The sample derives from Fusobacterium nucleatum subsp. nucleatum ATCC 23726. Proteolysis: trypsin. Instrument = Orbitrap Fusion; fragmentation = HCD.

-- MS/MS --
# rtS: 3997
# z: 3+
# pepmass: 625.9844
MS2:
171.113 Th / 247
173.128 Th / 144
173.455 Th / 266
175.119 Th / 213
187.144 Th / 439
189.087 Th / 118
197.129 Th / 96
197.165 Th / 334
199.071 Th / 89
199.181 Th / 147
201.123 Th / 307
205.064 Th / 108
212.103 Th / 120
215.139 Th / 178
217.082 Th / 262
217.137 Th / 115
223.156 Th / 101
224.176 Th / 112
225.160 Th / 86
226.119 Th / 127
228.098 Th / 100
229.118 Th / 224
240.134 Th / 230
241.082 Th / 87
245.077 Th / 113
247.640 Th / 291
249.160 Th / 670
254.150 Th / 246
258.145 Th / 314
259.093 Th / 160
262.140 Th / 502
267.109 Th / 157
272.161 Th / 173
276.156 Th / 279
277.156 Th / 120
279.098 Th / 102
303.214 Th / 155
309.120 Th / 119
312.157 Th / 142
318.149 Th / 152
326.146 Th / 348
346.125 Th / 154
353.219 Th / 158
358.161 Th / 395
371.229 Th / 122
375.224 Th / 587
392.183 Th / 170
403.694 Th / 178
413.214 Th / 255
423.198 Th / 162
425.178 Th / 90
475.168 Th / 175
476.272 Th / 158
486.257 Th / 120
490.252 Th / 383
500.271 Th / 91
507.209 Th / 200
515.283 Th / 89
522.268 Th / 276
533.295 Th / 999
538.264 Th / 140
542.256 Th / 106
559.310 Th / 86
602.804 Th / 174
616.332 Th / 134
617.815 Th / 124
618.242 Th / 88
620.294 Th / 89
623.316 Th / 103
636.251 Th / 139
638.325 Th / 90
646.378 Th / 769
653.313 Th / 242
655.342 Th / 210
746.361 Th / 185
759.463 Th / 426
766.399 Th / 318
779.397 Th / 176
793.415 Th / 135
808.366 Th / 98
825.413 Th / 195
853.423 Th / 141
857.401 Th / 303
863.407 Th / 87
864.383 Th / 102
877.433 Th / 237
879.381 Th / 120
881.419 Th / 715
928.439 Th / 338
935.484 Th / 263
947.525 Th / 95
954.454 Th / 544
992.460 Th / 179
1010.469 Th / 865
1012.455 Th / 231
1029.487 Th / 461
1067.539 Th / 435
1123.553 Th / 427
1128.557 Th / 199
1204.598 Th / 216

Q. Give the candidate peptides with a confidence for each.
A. GITIN[Deamidated]TAHIEYETEKR (98%)

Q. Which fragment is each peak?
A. 171.11 b2; 175.12 y1; 254.15 b3-H2O; 272.16 b3; 303.21 y2; 413.21 y6^2; 500.27 b5; 602.80 y9^2; 638.33 y10^2; 746.36 y12^2; 825.41 y6; 853.42 y14^2; 954.45 y7; 1067.54 y8; 1204.60 y9

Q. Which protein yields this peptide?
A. Elongation factor Tu (tuf, Q8R603), residues 60 to 75.

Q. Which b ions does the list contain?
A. b2, b3 and b5.